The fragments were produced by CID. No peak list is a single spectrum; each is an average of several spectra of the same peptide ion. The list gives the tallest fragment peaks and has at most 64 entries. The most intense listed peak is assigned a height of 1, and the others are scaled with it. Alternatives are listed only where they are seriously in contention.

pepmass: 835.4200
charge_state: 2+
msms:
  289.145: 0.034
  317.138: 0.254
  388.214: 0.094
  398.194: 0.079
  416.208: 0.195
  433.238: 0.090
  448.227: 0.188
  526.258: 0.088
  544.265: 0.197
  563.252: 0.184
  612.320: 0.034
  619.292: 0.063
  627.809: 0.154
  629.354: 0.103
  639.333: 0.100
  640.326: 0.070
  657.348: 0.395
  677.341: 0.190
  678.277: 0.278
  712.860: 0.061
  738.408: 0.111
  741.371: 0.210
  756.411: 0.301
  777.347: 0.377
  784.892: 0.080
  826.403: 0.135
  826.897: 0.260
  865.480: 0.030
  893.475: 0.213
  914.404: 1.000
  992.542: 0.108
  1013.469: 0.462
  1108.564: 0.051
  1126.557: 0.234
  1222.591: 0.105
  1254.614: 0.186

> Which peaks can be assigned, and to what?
[(914.40, "y7"), (1013.47, "y8"), (657.35, "b7"), (777.35, "y6"), (756.41, "b8"), (678.28, "y5"), (826.90, "prec-NH3 2+"), (317.14, "b4"), (1126.56, "y9"), (893.48, "b9"), (741.37, "y13 2+"), (544.27, "b6"), (416.21, "b5"), (677.34, "y11 2+"), (448.23, "y3"), (1254.61, "y10"), (563.25, "y4"), (627.81, "y10 2+"), (826.40, "prec-H2O 2+"), (738.41, "b8-H2O"), (992.54, "b10"), (1222.59, "b12"), (629.35, "a7"), (639.33, "b7-H2O"), (388.21, "a5"), (526.26, "b6-H2O"), (784.89, "y14 2+"), (398.19, "b5-H2O"), (640.33, "b7-NH3"), (619.29, "y10-NH3 2+"), (712.86, "y12 2+"), (289.15, "a4"), (865.48, "a9")]

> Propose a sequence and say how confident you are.
TSGAVQLVHVDDLC[+57.0215]R (99%)

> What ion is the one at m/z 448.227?
The identity of the m/z 448.227 peak is y3: the last 3 residues (LCR), charge 1+.

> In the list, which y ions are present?
y3, y4, y5, y6, y7, y8, y9, y10, y11, y12, y13 and y14.